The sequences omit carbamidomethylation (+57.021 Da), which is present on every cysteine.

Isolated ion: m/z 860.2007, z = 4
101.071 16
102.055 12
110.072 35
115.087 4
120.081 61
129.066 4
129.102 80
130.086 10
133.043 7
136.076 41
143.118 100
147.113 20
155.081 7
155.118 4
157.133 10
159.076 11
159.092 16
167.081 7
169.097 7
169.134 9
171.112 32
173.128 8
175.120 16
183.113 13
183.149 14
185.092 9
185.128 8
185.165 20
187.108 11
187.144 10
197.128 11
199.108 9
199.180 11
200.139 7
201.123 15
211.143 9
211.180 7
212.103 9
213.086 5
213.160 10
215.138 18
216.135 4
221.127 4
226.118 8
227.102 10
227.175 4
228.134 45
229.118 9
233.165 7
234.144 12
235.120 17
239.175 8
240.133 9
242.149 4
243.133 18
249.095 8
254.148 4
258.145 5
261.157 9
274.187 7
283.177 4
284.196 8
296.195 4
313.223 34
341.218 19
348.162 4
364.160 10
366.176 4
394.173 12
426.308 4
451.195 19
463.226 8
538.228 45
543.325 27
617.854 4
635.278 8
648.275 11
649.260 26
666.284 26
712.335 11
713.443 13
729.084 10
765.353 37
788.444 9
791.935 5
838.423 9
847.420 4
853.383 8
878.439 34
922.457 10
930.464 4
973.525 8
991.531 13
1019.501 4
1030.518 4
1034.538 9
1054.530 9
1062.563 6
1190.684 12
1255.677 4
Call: GLGILTTM[+15.9949]TVLLHEVPHEVGDFAILVQSGCSK
Match probability: 0.90
Modified residues: oxidation on M8; Elemental formula: C152H249N39O47S2; Calculated mass: 3436.7734 Da; Error: +0.1 ppm; Bond coverage: 14 of 31; Measured neutral mass: 3436.774 Da; Order taken from the database: G1-L2, L5-V15, P16-F22
Annotation:
143.118,a2
129.102,y1-18
120.081,imm. F
228.134,b3
538.228,y5
765.353,y7
110.072,imm. H
878.439,y8
313.223,a4
171.112,b2
649.260,y6-17
666.284,y6
185.165,VL-28 internal
147.113,y1
341.218,b4
451.195,y4
215.138,LT internal
235.120,PH internal
101.071,imm. Q
201.123,TV internal
991.531,y9
183.113,TV-18 internal
234.144,y2
394.173,y3
102.055,imm. E
199.180,IL-28 internal
197.128,VP internal
648.275,y6-18
157.133,AI-28 internal
213.160,VL internal
187.144,LT-28 internal
130.086,y1-17
364.160,PHE internal
922.457,y17^2
229.118,EV internal
169.134,VP-28 internal
635.278,PHEVGD internal
463.226,HEVP internal
973.525,y9-18
284.196,LGI internal
185.128,AI internal
173.128,TV-28 internal
200.139,a3
133.043,imm. C(cam)
1062.563,y10
227.175,IL internal
216.135,y2-18
366.176,HEV internal

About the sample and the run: Sample from Homo sapiens. Sample details: material: fibroblast cells; treatment: interleukin 1-beta; extract: nuclear protein fraction; method: data-dependent LC-MS/MS, Q Exactive, label-free. Enzyme used for proteolysis: trypsin. Fragmentation technique: HCD.